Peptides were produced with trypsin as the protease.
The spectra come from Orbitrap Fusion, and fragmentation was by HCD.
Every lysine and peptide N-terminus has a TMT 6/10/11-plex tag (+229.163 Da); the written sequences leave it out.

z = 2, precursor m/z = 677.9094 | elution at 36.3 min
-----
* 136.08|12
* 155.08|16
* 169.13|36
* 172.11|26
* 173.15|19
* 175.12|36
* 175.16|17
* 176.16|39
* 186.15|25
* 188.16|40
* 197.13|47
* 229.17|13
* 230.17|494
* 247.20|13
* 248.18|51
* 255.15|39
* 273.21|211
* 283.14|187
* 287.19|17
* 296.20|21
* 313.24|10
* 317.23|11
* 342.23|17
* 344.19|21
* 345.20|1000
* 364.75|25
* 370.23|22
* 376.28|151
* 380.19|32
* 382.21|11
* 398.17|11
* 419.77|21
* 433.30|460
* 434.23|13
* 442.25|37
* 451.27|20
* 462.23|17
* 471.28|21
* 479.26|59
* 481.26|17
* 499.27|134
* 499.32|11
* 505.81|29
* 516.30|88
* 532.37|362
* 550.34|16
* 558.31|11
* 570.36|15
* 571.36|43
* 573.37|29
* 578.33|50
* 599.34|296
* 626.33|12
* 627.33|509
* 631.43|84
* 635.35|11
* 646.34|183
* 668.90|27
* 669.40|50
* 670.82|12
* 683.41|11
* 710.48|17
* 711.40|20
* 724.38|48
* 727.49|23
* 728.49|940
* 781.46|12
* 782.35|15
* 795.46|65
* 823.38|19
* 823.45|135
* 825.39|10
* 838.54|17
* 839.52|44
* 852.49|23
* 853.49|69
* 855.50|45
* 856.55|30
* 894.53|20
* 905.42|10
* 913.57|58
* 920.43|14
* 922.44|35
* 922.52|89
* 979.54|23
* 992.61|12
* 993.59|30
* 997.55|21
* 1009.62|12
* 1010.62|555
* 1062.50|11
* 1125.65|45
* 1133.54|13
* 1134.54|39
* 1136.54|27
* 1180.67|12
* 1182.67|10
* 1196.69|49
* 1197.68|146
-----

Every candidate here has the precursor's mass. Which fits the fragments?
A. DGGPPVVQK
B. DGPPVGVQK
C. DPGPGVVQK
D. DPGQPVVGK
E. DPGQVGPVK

D

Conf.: very high, 99%
Fragment ions:
y1	376.28
y2	433.30
y3	532.37
y4	631.43
y5	728.49
y5^2+	364.75
y6	856.55
y7	913.57
y8	1010.62
y8^2+	505.81
b1	345.20
b2	442.25
b3	499.27
b4	627.33
b5	724.38
b6	823.45
b7	922.52
b8	979.54
y6-17	839.52
y8-17	993.59
b3-18	481.26
a3	471.28
a4	599.34
a6	795.46
a7	894.53
prec-18^2+	668.90
prec-17^2+	669.40
internal PG	155.08
internal PV-28	169.13
internal PV	197.13
internal PGQ	283.14
internal PVV	296.20
internal PGQP	380.19
internal GQPV	382.21
internal PGQPV	479.26
internal PGQPVV	578.33
whole tag	230.17